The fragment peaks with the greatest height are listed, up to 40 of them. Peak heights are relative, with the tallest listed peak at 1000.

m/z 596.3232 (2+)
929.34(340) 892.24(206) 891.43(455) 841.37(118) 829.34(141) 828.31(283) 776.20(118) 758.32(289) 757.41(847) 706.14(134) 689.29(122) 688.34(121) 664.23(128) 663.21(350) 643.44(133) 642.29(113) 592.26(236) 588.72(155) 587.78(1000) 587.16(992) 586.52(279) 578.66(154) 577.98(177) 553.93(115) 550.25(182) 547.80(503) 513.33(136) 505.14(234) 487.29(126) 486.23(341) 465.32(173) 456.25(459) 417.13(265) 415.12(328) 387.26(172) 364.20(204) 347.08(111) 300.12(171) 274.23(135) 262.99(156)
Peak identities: 262.99: b2; 274.23: y2; 364.20: b3; 387.26: y3; 415.12: y8²⁺; 417.13: b4-H2O; 465.32: y9²⁺; 486.23: y4; 487.29: y4 iso1; 550.25: b5; 587.16: precursor-H2O²⁺; 642.29: y6; 688.34: b7-H2O; 689.29: b7-NH3; 706.14: b7; 757.41: y7; 758.32: y7 iso1; 828.31: y8; 829.34: y8 iso1; 929.34: y9
Possible peptides:
1. FDTAN(+0.98)GVVLVR, probability 0.95
Modified residues: deamidation on N5 | Calculated mass: 1190.6295 Da | Intensity explained: 51% | Order not fixed by the main ion series: F1-D2, G6-V7, V10-R11

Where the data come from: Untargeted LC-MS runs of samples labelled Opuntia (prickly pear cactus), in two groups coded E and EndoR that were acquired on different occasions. Digestion was done with trypsin. MS2 fragmentation method: CID. Expect fragment mass errors of up to 0.5 m/z.